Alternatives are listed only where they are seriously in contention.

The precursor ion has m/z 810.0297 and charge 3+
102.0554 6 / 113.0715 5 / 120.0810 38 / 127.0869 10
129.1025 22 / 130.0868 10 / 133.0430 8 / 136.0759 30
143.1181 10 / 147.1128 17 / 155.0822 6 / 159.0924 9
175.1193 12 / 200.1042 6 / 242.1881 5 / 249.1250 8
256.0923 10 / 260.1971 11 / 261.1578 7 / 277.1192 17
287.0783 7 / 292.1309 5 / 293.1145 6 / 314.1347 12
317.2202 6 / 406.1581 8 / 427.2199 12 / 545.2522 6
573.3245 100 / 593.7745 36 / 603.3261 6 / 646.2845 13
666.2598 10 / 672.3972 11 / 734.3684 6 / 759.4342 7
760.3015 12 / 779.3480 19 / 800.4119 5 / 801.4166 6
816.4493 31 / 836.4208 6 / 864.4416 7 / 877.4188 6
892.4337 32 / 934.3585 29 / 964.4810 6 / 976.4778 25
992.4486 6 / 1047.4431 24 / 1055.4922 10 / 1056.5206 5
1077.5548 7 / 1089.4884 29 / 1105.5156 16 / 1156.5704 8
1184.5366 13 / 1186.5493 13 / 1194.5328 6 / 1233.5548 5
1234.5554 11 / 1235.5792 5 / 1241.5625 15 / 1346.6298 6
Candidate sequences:
1) DSAQK[+43.0058]DDMIFEEC[+57.0215]GSVPSELK 0.65
2) [+43.0058]-DSAQKDDMIFEEC[+57.0215]GSVPSELK 0.15
Peak labels, taking the likeliest candidate: {"573.3245": "y5", "120.0810": "imm. F", "816.4493": "y8", "934.3585": "b8", "976.4778": "y9", "1047.4431": "b9", "129.1025": "y1-H2O", "147.1128": "y1", "277.1192": "internal FE", "1105.5156": "y10", "314.1347": "internal PSE", "427.2199": "internal PSEL", "1234.5554": "y11", "260.1971": "y2", "672.3972": "y6", "256.0923": "b3-H2O", "130.0868": "y1-NH3", "133.0430": "imm. C(cam)", "406.1581": "internal FEE", "249.1250": "internal FE-CO", "759.4342": "y7", "261.1578": "internal IF", "102.0554": "imm. E", "200.1042": "internal AQ", "242.1881": "y2-H2O"}

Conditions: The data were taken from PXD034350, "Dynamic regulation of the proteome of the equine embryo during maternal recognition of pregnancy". Organism: Equus caballus. Embryo samples concentrated on 10K Amicon filters, short SDS-PAGE, in-gel reduction, alkylation, LysC and trypsin digestion; nano-LC on a 50 cm C18 EasySpray column coupled to a Q Exactive HF-X, data-dependent acquisition, MaxQuant analysis. Experimental condition: material: embryo (conceptus). Protein digestion was performed with trypsin. Fragmentation used: HCD.